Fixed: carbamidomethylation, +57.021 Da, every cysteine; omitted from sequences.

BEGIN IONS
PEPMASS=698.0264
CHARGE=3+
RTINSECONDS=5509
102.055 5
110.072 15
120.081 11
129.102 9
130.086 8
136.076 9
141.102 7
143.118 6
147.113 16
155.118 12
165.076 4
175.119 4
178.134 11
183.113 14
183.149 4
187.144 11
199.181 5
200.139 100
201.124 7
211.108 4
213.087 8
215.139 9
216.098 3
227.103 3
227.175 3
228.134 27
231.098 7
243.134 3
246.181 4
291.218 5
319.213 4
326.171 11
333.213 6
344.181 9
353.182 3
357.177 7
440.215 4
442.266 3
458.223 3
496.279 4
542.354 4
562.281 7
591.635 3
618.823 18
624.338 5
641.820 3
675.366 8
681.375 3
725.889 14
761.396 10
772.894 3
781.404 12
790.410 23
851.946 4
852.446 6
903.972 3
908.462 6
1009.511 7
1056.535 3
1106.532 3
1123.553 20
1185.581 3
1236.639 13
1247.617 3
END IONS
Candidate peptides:
  ERNIETIINTFHQYSVK - 0.90
PTMs: none
Error: -8.4 ppm
Bond coverage: 14 of 16
From protein: Protein S100-A9 (S100A9, P06702)
Position in protein: 9-25
Organism: Homo sapiens
Explained peaks: 102.055 is a1, 110.072 is imm(H), 120.081 is imm(F), 129.102 is y1-H2O, 130.086 is y1-NH3, 136.076 is imm(Y), 147.113 is y1, 246.181 is y2, 326.171 is IET-H2O internal, 333.213 is y3, 344.181 is IET internal, 357.177 is NIE internal, 442.266 is TIIN internal, 458.223 is NIET internal, 496.279 is y4, 562.281 is y9++, 618.823 is y10++, 624.338 is y5, 675.366 is y11++, 725.889 is y12++, 761.396 is y6, 781.404 is y13-H2O++, 790.410 is y13++, 903.972 is y15++, 908.462 is y7, 1009.511 is y8, 1106.532 is y9-NH3, 1123.553 is y9, 1236.639 is y10

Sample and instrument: The biological source of the sample is Homo sapiens. Swab saliva lysed in SDC buffer, digested with trypsin/LysC, cleaned on SDB-RPS StageTips; optional basic reversed-phase fractionation into 8 fractions; 100-min gradient, EASY-nLC 1000, Q Exactive HF. Sample conditions: material: saliva; clinical group: healthy; fraction: 7. Fragmentation was carried out by HCD.